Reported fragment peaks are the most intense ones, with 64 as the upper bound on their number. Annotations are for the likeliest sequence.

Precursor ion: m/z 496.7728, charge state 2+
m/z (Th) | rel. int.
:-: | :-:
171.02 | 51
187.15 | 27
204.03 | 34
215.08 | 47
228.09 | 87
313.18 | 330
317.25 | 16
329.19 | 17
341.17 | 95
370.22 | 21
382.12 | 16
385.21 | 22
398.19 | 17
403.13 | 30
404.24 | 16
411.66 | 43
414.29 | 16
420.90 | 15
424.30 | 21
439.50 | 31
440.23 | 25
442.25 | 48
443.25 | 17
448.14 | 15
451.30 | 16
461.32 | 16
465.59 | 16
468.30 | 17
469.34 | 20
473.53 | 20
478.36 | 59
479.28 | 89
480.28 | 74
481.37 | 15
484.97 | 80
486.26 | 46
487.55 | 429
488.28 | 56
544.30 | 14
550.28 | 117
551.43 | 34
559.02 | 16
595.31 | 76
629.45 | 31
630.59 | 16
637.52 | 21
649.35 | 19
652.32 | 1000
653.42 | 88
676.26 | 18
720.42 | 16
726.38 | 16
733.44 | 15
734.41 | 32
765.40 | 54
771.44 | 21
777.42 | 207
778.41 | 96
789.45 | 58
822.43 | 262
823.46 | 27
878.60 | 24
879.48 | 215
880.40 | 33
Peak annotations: b2 171.02 | y2-NH3 187.15 | y2 204.03 | b3 228.09 | a4 313.18 | y3 317.25 | b4 341.17 | a5 370.22 | y9^2 440.23 | y4 480.28 | y4+i 481.37 | precursor-H2O^2 487.55 | y5 595.31 | y6 652.32 | y6+i 653.42 | y7 765.40 | b8-H2O 771.44 | b8 789.45 | y8 822.43 | y8+i 823.46 | y9 879.48 | y9+i 880.40
ID: LGGIGDYLGK
Conf.: 99%
PTMs: none | Calculated monoisotopic mass: 991.5338 Da | Cleavages seen: 8 of 9 | Observed mass: 991.531 Da | Order taken from the database: G9-K10

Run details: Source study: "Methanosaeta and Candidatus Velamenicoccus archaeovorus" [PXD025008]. Conditions of this sample: run type: fraction series; organism: Methanosaeta and Candidatus Velamenicoccus archaeovorus (enrichment culture); material: cells; medium: methanogenic medium with limonene as carbon source; extract: 10 000 S pellet (10kS cells); fraction: gel slice 04. The proteins had been digested by trypsin. MS instrument: LTQ Orbitrap Velos | fragmentation: CID. The fragment scans are low resolution (about ±0.5 m/z).